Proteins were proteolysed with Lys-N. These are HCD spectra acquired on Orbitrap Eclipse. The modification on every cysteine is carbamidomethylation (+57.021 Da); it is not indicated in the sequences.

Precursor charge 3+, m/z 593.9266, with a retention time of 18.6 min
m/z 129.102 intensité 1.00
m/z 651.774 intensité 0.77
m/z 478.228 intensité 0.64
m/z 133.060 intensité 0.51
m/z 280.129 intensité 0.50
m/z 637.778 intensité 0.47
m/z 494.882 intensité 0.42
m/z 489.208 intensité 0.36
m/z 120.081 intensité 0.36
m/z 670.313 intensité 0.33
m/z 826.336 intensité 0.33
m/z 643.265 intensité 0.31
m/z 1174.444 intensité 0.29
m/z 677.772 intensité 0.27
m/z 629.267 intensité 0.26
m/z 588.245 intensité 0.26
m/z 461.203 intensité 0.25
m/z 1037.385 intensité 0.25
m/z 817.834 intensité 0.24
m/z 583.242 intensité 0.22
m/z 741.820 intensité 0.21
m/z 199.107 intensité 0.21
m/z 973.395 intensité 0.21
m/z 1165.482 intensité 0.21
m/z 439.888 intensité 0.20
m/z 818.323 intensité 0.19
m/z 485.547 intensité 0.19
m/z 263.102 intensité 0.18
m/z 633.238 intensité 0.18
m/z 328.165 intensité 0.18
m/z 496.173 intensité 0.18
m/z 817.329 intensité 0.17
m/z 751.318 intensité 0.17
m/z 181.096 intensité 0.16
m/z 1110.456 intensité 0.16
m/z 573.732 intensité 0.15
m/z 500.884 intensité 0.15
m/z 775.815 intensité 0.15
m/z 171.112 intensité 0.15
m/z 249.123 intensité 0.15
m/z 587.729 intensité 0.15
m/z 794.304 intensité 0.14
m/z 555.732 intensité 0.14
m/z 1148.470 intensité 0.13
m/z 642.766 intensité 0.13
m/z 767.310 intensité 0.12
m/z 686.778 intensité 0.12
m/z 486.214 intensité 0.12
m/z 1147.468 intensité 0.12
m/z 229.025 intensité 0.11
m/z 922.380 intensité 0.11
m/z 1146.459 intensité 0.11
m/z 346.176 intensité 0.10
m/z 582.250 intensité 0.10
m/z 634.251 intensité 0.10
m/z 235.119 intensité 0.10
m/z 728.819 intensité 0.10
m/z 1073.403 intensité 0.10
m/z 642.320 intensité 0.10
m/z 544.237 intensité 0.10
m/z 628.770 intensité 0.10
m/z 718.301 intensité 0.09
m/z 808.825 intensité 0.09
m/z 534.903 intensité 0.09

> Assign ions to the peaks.
133.060 y1 +N | 280.129 y2 +F | 478.228 y4 +PT | 973.395 y8 | 1110.456 y9 +H | 555.732 y9++ | 718.301 y12++ +TSH | 775.815 y13++ +D | 826.336 y14++ +T | 670.313 b6 | 1165.482 b10 | 583.242 b10++ | 651.774 b11++ +H | 263.102 y2-NH3 | 461.203 y4-NH3 | 817.329 y14-H2O++ | 1147.468 b10-H2O | 642.766 b11-H2O++ | 643.265 b11-NH3++ | 741.820 b13-H2O++ | 642.320 a6 | 588.245 precursor-NH3+++ | 171.112 int. PT-CO | 181.096 int. PT-H2O | 199.107 int. PT | 235.119 int. HP | 249.123 int. TF | 328.165 int. PTF-H2O | 346.176 int. PTF | 496.173 int. HDQD | 120.081 immonium F | 817.834 y14-H2O++ 13C | 1148.470 b10-H2O 13C

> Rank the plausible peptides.
KTDTSHHDQDHPTFN (prob. 99%)